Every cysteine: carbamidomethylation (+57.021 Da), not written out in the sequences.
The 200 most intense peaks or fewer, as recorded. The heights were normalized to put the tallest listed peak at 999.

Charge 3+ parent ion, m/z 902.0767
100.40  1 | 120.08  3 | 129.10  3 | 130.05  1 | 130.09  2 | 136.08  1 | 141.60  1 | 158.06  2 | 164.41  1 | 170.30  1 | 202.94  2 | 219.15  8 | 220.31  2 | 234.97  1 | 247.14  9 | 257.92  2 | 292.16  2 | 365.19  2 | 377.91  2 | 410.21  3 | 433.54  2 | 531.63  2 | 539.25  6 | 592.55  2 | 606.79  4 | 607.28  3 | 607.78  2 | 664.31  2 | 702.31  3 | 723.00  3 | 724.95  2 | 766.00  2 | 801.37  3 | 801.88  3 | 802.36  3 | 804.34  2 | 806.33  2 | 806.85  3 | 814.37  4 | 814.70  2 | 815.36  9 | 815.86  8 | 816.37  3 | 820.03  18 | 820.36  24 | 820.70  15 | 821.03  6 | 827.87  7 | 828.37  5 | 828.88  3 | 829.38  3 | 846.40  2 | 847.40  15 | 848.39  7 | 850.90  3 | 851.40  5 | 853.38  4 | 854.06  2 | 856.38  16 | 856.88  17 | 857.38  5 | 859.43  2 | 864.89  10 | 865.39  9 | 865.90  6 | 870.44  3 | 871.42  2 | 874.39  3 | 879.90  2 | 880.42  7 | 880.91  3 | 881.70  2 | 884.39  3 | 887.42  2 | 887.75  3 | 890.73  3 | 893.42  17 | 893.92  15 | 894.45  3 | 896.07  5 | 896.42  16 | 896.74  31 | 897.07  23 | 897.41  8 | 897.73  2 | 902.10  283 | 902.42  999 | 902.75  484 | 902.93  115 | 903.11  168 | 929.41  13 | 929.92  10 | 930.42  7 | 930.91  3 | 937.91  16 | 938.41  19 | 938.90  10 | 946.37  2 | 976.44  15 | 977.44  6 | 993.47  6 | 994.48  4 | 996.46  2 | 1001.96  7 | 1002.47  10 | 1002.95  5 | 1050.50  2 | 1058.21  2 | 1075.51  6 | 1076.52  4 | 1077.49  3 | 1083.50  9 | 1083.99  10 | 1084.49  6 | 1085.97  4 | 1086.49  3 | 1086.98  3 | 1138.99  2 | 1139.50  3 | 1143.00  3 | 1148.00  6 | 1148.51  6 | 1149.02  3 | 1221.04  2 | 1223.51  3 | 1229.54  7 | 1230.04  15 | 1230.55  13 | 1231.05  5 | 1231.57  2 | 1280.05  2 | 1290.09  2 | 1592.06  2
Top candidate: FVYEYKYGPCANHVEPSENCLK 99%
Modified residues: only the fixed ones; Elemental formula: C121H174N30O37S2; Error: -0.6 ppm; Explained intensity: 15%; Bonds covered: 13 of 21; Precursor neutral mass: 2703.208 Da; Order taken from the database: F1-V2, P9-N12, P16-E18, C20-K22
Fragment assignments: 120.08: immonium F, 129.10: y1-H2O, 130.09: y1-NH3, 136.08: immonium Y, 219.15: a2, 247.14: b2, 410.21: b3, 539.25: b4, 606.79: y10^2, 607.28: y10^2 iso1, 607.78: y10^2 iso2, 702.31: b5, 806.85: b13-NH3^2, 815.36: b13^2, 815.86: b13^2 iso1, 816.37: b13^2 iso2, 820.03: y20^3, 820.36: y20^3 iso1, 820.70: y20^3 iso2, 821.03: y20^3 iso3, 827.87: y14^2, 828.37: y14^2 iso1, 829.38: y7-H2O, 847.40: y7, 856.38: y15^2, 856.88: y15^2 iso1, 857.38: y15^2 iso2, 864.89: b14^2, 865.39: b14^2 iso1, 865.90: b14^2 iso2, 896.07: parent-H2O^3, 929.41: b15^2, 937.91: y16^2, 938.41: y16^2 iso1, 976.44: y8, 977.44: y8 iso1, 993.47: b7, 994.48: b7 iso1, 1001.96: y17^2, 1002.47: y17^2 iso1, 1050.50: b8, 1075.51: y9, 1076.52: y9 iso1, 1083.50: y18^2, 1085.97: b18^2, 1138.99: y19-H2O^2, 1139.50: y19-H2O^2 iso1, 1143.00: b19^2, 1148.00: y19^2, 1148.51: y19^2 iso1, 1221.04: y20-NH3^2, 1229.54: y20^2, 1230.04: y20^2 iso1, 1230.55: y20^2 iso2, 1231.05: y20^2 iso3

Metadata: Sample details: run type: standard. Fragmented using HCD. Material: synthetic peptides.